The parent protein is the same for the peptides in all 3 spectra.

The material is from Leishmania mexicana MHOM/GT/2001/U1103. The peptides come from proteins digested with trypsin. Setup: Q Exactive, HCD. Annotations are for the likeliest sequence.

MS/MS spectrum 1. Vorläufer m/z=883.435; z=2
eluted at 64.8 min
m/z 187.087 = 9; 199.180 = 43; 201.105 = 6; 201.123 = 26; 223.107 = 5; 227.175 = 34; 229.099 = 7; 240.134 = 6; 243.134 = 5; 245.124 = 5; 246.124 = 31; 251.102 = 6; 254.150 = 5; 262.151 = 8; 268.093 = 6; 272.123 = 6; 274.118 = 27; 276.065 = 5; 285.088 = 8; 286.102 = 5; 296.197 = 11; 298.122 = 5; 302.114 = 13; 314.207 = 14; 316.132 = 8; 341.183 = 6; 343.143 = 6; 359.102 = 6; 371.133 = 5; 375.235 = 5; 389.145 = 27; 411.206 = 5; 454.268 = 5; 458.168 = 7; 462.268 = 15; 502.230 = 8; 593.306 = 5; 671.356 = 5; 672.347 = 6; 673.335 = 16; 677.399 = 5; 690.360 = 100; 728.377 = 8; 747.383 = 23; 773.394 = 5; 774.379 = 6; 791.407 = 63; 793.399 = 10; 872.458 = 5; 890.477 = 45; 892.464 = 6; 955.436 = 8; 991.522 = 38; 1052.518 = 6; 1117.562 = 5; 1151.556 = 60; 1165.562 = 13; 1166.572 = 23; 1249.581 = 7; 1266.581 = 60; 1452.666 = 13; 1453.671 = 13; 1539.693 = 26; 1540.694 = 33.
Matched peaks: 262.151 y_2 | 375.235 y_3 | 462.268 y_4 | 593.306 y_5 | 690.360 y_6 | 791.407 y_7 | 890.477 y_8 | 991.522 y_9 | 1151.556 y_10 | 1266.581 y_11 | 1452.666 y_12 | 1539.693 y_13 | 227.175 b_2 | 314.207 b_3 | 245.124 y_2-NH3 | 672.347 y_6-H2O | 673.335 y_6-NH3 | 773.394 y_7-H2O | 774.379 y_7-NH3 | 872.458 y_8-H2O | 296.197 b_3-H2O | 199.180 a_2 | 201.105 int PM-CO | 201.123 int LS | 229.099 int PM | 246.124 int SW-CO | 274.118 int SW | 276.065 int DC[Carbamidomethyl] | 298.122 int PMS-H2O | 302.114 int WD | 316.132 int PMS | 371.133 int SWD-H2O | 389.145 int SWD | 502.230 int LSWD | 1453.671 y_12 isotope | 1540.694 y_13 isotope
Putative peptide: ILSWDC[Carbamidomethyl]TVTPMSLSR [firm, 99%]

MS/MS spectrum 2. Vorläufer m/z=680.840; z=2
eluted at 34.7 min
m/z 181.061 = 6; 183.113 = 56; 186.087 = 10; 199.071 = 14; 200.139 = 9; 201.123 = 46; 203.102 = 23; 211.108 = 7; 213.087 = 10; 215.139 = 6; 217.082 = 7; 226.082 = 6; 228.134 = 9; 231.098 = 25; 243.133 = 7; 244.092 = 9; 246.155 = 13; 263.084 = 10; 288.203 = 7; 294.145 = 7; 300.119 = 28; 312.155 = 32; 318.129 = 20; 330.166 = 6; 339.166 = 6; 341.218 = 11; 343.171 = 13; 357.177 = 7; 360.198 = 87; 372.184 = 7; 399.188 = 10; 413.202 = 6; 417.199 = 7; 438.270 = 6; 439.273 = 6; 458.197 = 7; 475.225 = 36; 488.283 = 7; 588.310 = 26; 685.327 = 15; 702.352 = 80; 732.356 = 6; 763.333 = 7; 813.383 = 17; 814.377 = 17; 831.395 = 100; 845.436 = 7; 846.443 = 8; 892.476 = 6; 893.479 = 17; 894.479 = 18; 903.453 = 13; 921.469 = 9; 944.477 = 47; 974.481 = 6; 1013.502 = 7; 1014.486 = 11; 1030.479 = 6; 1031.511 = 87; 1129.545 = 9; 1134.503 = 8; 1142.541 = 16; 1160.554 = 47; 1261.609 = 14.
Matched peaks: 246.155 y_2 | 360.198 y_3 | 475.225 y_4 | 588.310 y_5 | 702.352 y_6 | 831.395 y_7 | 944.477 y_8 | 1031.511 y_9 | 1160.554 y_10 | 1261.609 y_11 | 201.123 b_2 | 330.166 b_3 | 417.199 b_4 | 343.171 y_3-NH3 | 458.197 y_4-NH3 | 685.327 y_6-NH3 | 813.383 y_7-H2O | 1013.502 y_9-H2O | 1014.486 y_9-NH3 | 1142.541 y_10-H2O | 183.113 b_2-H2O | 312.155 b_3-H2O | 399.188 b_4-H2O | 186.087 int NA | 199.071 int ES-H2O | 200.139 int NL-CO | 203.102 int TE-CO | 213.087 int TE-H2O | 215.139 int LE-CO | 217.082 int ES | 226.082 int EN-H2O | 228.134 int NL | 231.098 int TE | 243.133 int LE | 244.092 int EN | 300.119 int TES-H2O | 318.129 int TES | 339.166 int LEN-H2O | 357.177 int LEN
Putative peptide: VTESLENLDNAR [firm, 99%]

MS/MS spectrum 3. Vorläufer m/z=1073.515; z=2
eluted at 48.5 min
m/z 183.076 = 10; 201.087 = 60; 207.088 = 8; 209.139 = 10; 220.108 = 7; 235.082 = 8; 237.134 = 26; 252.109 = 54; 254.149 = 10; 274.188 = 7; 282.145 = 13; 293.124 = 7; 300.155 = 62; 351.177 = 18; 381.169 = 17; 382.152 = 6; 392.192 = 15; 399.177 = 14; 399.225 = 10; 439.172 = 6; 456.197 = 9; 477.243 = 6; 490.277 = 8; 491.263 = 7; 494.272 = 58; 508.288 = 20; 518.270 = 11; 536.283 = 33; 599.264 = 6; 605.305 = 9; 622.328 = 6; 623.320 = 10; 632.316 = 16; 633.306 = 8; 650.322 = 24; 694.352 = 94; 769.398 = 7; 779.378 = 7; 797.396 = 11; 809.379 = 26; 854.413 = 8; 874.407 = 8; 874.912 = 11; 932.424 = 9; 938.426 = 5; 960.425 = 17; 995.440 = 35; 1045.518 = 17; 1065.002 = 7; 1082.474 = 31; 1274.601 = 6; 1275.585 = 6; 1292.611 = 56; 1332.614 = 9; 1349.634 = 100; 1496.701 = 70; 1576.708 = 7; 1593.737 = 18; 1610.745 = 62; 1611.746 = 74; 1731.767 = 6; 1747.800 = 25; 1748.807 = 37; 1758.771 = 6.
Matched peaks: 274.188 y_2 | 494.272 y_4 | 623.320 y_5 | 694.352 y_6 | 809.379 y_7 | 938.426 y_8 | 995.440 y_9 | 1082.474 y_10 | 1292.611 y_12 | 1349.634 y_13 | 1496.701 y_14 | 1610.745 y_15 | 1747.800 y_16 | 874.407 y_16++ | 201.087 b_2 | 300.155 b_3 | 399.225 b_4 | 536.283 b_5 | 650.322 b_6 | 797.396 b_7 | 854.413 b_8 | 477.243 y_4-NH3 | 605.305 y_5-H2O | 1274.601 y_12-H2O | 1275.585 y_12-NH3 | 1332.614 y_13-NH3 | 183.076 b_2-H2O | 282.145 b_3-H2O | 518.270 b_5-H2O | 632.316 b_6-H2O | 779.378 b_7-H2O | 508.288 a_5 | 622.328 a_6 | 769.398 a_7 | 1065.002 precursor-NH3++ | 209.139 int VH-CO | 237.134 int VH | 252.109 int HN | 351.177 int VHN | 399.177 int HNF | 456.197 int HNFG | 599.264 int PLSGED | 874.912 y_16++ isotope | 1611.746 y_15 isotope | 1748.807 y_16 isotope
Putative peptide: EAVVHNFGPLSGEDAEGYVR [firm, 99%]

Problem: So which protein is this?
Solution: Flagellar attachment zone protein 1 conserved domain-containing protein (LMXM_26_1960, E9AYH6).

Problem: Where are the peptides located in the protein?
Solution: VTESLENLDNAR (145-156), ILSWDCTVTPMSLSR (215-229), EAVVHNFGPLSGEDAEGYVR (384-403).

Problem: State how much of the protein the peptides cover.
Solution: Out of 801 residues, 47; that is 6%.